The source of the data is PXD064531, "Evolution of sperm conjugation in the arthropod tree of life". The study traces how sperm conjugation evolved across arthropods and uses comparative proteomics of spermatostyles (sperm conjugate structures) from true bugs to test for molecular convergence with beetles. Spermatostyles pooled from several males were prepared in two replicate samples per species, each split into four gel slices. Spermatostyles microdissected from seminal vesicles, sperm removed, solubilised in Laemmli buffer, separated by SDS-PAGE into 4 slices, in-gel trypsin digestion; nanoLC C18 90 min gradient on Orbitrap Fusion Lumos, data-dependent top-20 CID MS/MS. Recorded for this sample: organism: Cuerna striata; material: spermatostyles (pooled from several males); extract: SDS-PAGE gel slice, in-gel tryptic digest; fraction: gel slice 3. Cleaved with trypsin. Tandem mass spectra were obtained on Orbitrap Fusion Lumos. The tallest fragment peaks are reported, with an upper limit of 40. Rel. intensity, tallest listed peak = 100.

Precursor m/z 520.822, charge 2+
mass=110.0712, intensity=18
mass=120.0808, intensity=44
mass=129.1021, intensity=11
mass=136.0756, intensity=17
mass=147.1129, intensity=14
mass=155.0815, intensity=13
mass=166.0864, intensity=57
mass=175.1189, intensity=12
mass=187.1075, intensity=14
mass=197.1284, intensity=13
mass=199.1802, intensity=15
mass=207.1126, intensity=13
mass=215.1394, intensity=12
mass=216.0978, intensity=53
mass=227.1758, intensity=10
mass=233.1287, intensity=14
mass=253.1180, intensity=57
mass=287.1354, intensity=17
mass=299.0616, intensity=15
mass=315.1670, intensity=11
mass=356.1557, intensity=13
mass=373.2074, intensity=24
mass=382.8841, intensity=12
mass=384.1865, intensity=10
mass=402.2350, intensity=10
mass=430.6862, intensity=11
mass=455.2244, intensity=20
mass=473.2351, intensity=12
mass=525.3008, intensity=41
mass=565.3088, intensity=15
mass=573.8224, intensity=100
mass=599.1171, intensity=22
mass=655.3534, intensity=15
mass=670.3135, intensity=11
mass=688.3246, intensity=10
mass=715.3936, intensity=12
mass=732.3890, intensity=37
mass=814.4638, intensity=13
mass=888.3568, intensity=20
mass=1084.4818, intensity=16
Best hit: LLVSVGVPEK
Estimated confidence: very likely
Monoisotopic mass: 1039.6277 Da
Backbone bonds with an ion: 4 of 9
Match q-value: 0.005
From protein: Ubiquitin carboxyl-terminal hydrolase (g.23747, A0A1B6GNB3)
Measured neutral mass: 1039.629 Da
Residues whose order the peaks leave open: S4-V7, P8-E9
Peak annotations: 147.1129 y1, 373.2074 y3, 715.3936 y7, 814.4638 y8, 227.1758 b2, 129.1021 y1-H2O, 199.1802 a2